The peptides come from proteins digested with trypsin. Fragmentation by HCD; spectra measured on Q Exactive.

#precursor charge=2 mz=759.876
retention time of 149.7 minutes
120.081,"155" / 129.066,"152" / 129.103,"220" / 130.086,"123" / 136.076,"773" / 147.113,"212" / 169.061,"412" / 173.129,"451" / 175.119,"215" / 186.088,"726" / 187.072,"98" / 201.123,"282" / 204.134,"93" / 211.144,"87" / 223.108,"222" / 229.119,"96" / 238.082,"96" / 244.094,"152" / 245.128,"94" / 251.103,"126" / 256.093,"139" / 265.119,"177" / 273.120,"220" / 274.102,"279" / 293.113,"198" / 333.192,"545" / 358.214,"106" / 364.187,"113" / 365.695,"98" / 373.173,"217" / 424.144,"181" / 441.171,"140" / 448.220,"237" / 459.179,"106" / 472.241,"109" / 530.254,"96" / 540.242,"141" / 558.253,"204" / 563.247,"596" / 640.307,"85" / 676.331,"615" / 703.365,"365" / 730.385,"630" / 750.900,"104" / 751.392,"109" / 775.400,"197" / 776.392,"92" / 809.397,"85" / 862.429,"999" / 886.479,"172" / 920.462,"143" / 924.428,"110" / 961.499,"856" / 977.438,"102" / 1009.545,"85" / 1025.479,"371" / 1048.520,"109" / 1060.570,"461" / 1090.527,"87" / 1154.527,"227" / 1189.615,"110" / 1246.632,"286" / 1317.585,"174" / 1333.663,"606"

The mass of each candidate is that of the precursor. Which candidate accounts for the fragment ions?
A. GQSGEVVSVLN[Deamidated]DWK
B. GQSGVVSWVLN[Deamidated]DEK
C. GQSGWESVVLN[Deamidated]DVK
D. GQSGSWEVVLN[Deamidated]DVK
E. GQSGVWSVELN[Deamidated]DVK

Answer: A

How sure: very strong, 99%
Assigned peaks: 862.429 [y7+] | 961.499 [y8+] | 186.088 [b2+] | 676.331 [y5+] | 1333.663 [y12+] | 563.247 [y4+] | 333.192 [y2+] | 1060.570 [y9+] | 169.061 [b2-NH3+] | 1246.632 [y11+] | 201.123 [int. EV-CO] | 274.102 [int. SGE] | 448.220 [y3+] | 129.103 [y1-H2O+] | 273.120 [b3+] | 373.173 [int. SGEV] | 147.113 [y1+] | 558.253 [b6+] | 775.400 [y6+] | 540.242 [b6-H2O+] | 441.171 [b5-H2O+] | 256.093 [b3-NH3+] | 130.086 [y1-NH3+] | 1189.615 [y10+] | 459.179 [b5+] | 187.072 [int. GE] | 530.254 [a6+] | 229.119 [int. EV] | 245.128 [a3+]